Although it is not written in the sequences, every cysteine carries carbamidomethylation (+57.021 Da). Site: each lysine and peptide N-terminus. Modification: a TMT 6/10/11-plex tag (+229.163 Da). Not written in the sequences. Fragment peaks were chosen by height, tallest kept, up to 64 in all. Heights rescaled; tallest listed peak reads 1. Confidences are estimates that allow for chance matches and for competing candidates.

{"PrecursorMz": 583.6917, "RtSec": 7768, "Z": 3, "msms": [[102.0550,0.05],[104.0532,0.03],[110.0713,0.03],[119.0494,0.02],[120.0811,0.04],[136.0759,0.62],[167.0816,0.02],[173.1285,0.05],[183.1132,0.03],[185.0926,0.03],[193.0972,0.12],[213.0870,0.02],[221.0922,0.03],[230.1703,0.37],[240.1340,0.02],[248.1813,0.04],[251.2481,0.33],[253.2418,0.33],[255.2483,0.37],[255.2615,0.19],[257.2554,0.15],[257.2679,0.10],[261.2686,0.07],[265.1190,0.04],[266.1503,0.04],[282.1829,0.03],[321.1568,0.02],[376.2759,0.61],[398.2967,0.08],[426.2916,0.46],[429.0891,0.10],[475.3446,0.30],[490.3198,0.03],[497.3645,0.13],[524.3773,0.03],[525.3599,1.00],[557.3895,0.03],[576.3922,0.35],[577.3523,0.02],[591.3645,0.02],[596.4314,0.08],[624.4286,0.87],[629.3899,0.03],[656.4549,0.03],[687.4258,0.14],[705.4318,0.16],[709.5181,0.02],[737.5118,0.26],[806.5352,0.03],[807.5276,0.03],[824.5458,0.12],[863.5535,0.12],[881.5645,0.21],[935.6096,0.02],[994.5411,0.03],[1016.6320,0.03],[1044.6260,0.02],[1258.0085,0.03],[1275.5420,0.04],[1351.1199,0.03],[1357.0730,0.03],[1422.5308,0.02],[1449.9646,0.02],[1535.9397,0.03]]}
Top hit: PVVVLSGYETVK (99%)
Mods: only the fixed ones
Calculated mass: 1748.0490 Da
Precursor error: +2.5 ppm
Cleavages seen: 10 of 11
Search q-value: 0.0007
Species: Cyprinodon variegatus
Residues the ladder does not order: P1-V2
Ions assigned: 376.2759 y1 | 475.3446 y2 | 576.3922 y3 | 705.4318 y4 | 426.2916 b2 | 525.3599 b3 | 624.4286 b4 | 737.5118 b5 | 824.5458 b6 | 881.5645 b7 | 1044.6260 b8 | 687.4258 y4-18 | 994.5411 y7-18 | 806.5352 b6-18 | 863.5535 b7-18 | 398.2967 a2 | 497.3645 a3 | 596.4314 a4 | 709.5181 a5 | 1016.6320 a8 | 193.0972 int. GY-28 | 221.0922 int. GY | 102.0550 immonium E | 136.0759 immonium Y | 230.1703 intact tag

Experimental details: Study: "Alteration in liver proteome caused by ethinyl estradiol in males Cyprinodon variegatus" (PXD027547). The biological material was derived from Cyprinodon variegatus. Conditions of this sample: run type: fraction series; material: liver; sex: male; TMT mix: 5 ethinyl estradiol 100 ng/L pools and 5 solvent control (DMSO) pools; time: 7 days exposure. The protein sample was treated with trypsin for digestion. For these measurements the instrument was LTQ Orbitrap Elite.